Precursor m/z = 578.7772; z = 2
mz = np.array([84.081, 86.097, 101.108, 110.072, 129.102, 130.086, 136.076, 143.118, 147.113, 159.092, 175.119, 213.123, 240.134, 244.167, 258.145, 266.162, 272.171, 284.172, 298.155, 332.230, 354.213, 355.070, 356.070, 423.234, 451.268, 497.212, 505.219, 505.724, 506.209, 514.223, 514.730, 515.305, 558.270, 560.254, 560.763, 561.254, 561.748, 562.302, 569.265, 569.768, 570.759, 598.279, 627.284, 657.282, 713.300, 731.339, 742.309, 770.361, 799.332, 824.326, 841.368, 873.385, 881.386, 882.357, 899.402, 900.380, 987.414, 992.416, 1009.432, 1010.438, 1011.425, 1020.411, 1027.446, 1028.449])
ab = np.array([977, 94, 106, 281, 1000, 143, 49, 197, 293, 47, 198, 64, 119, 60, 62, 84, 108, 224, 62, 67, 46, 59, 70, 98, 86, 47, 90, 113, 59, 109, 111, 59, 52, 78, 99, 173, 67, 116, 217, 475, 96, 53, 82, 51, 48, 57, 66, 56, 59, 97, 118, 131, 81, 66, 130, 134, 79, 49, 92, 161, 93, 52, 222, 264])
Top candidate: KEELEEDHK [0.99]
Chemical formula: C48H77N13O20
Calculated mass: 1155.5408 Da
Mass error: -0.8 ppm
Intensity explained: 59%
Cleavages seen: 6 of 8
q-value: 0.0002
Protein match: HMG box transcription factor BBX (BBX, Q8WY36)
Protein positions: 394-402
Organism: Homo sapiens
Measured neutral mass: 1155.540 Da
Interpreted peaks:
84.081 imm K-NH3
86.097 imm L/I
101.108 a1+
110.072 imm H
129.102 y1-H2O+
130.086 y1-NH3+
147.113 y1+
240.134 b2-H2O+
258.145 b2+
266.162 y2-H2O+
284.172 y2+
497.212 b8-NH3++
505.724 b8++
506.209 y8-NH3++
514.730 y8++
569.768 parent-H2O++
657.282 y5+
770.361 y6+
873.385 b7+
881.386 y7-H2O+
899.402 y7+
992.416 b8-H2O+
1010.438 b8+
1011.425 y8-NH3+
1028.449 y8+

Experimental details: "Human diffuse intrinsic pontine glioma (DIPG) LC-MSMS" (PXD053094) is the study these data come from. Material from Homo sapiens was analysed. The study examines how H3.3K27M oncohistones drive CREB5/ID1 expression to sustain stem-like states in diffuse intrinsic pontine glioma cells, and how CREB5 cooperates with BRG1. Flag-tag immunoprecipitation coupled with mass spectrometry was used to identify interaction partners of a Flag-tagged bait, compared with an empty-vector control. Experimental condition: material: anti-Flag immunoprecipitate from whole-cell lysate; extract: Flag affinity pull-down, SDS-PAGE gel bands. Proteolysis was carried out with trypsin. Instrument: Q Exactive HF (fragmentation by HCD).